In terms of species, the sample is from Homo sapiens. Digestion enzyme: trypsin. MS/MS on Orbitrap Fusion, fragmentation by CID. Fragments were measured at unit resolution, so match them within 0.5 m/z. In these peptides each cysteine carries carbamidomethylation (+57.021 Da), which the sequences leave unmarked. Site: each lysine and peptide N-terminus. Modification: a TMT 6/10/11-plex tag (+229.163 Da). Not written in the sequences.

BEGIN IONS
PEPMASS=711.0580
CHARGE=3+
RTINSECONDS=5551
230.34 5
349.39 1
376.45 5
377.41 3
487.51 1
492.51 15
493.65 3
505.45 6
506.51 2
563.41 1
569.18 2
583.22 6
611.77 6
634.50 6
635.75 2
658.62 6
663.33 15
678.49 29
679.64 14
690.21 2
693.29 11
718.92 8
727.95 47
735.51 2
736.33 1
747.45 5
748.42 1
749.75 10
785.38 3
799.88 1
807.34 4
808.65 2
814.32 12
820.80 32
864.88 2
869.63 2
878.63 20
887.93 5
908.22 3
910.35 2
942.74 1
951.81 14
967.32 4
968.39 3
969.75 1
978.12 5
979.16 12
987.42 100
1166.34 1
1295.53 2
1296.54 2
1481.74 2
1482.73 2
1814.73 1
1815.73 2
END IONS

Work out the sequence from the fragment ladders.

A neutral mass of 2130.152 Da follows from the precursor at m/z 711.0580 with charge 3+.

We read the y series from the C-terminus, starting from water plus a proton (19.018):
y1 376.45: +357.43 = K(+229.16)
y2 505.45: +129.00 = E
y3 634.50: +129.05 = E
y4 747.45: +112.95 = L/I
Intact peptide (MH+) less the final y ion: 1383.71 = an unassigned stretch

Series: b; read from: N-terminus; start: a proton (1.007):
b1 377.41: +376.40 = F with the terminal +229.16
b2 492.51: +115.10 = D
b3 563.41: +70.90 = A
b4 678.49: +115.08 = D

The complement of y 747.45 lies 706.23 from b 678.49: an unassigned stretch

Result: FDAD(706.23 Da)LEEK, incomplete where a mass is shown. Leu and Ile weigh the same, so both are written L.

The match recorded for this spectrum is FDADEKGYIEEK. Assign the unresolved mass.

706.23 Da is EK[+229.1629]GY, whose residues add up to 706.385.
Its calculated mass is 2130.145 Da, and the precursor gives 2130.152.

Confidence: almost certain, 99%
What each peak is: 349.39 = a1; 376.45 = y1; 377.41 = b1; 492.51 = b2; 493.65 = b2 M+1; 505.45 = y2; 506.51 = y2 M+1; 563.41 = b3; 583.22 = b6(2+); 611.77 = b7(2+); 634.50 = y3; 663.33 = y7(2+); 678.49 = b4; 679.64 = b4 M+1; 693.29 = b8(2+); 747.45 = y4; 748.42 = y4 M+1; 749.75 = b9(2+); 785.38 = y9(2+); 814.32 = b10(2+); 820.80 = y10(2+)